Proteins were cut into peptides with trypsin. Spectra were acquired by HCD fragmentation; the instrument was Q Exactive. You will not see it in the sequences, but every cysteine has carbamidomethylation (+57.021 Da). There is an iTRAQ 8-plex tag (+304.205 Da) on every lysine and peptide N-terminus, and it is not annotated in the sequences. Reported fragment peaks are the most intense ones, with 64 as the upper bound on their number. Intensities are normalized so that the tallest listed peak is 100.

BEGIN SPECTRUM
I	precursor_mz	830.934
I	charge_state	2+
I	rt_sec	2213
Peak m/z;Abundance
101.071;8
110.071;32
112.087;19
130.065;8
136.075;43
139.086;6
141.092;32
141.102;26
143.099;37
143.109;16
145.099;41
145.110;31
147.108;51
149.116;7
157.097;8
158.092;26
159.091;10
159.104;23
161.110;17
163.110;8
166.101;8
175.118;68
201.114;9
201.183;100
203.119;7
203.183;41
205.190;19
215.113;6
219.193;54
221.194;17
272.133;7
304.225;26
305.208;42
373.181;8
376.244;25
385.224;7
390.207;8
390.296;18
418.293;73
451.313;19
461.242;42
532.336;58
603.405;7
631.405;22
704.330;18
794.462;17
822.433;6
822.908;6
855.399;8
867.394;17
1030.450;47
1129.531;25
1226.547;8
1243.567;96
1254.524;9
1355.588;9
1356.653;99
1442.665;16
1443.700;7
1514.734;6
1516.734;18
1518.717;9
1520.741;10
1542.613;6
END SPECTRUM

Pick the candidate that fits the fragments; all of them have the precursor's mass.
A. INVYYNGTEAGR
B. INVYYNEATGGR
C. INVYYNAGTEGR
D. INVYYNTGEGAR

INVYYNEATGGR, labeled B. How many b and y ions does each candidate match? 10 for A, 12 for B, 10 for C and 10 for D.

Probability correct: 99%
Annotation: 112.087 is R-NH3 immonium; 136.075 is Y immonium; 158.092 is y1-NH3; 175.118 is y1; 215.113 is y2-NH3; 272.133 is y3-NH3; 305.208 is cleaved tag; 373.181 is y4-NH3; 390.207 is y4; 390.296 is a1; 418.293 is b1; 461.242 is y5; 532.336 is b2; 603.405 is a3; 631.405 is b3; 704.330 is y7; 794.462 is b4; 867.394 is y8; 1030.450 is y9; 1129.531 is y10; 1226.547 is y11-NH3; 1243.567 is y11